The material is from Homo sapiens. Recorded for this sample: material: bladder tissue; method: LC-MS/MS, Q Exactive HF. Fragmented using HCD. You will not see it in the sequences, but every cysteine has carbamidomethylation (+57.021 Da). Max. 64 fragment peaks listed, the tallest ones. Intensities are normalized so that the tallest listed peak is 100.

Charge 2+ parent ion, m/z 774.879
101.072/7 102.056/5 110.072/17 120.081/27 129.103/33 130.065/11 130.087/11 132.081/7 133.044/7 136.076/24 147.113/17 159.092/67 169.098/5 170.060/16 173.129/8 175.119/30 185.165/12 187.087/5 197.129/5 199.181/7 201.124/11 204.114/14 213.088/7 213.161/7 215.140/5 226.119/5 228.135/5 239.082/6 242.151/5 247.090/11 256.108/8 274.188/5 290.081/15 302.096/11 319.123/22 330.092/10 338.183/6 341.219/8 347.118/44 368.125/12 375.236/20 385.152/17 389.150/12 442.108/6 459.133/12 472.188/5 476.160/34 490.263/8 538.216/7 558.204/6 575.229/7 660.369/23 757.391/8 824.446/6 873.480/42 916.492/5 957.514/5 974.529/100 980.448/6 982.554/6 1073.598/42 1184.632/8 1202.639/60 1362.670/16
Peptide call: WCEVTVNGLDTVR
Est. probability: 99%
Mods: only the fixed ones
Elemental formula: C66H105N19O22S
Calculated mass: 1547.7402 Da
Matched intensity: 60%
Protein: Large ribosomal subunit protein bL9m (MRPL9, Q9BYD2)
Taxon: Homo sapiens
Observed mass: 1547.743 Da
Stretches of unproven order: V6-N7, G8-L9
Peaks accounted for:
immonium E 102.056
immonium C(cam) 133.044
immonium W 159.092
int. VT-CO 173.129
y1 175.119
int. VT 201.124
y2 274.188
int. CE 290.081
a2 319.123
b2 347.118
y3 375.236
int. CEV 389.150
b3 476.160
y4 490.263
b4 575.229
y6 660.369
y7-NH3 757.391
y8 873.480
y9 974.529
y10 1073.598
y11-H2O 1184.632
y11 1202.639
y12 1362.670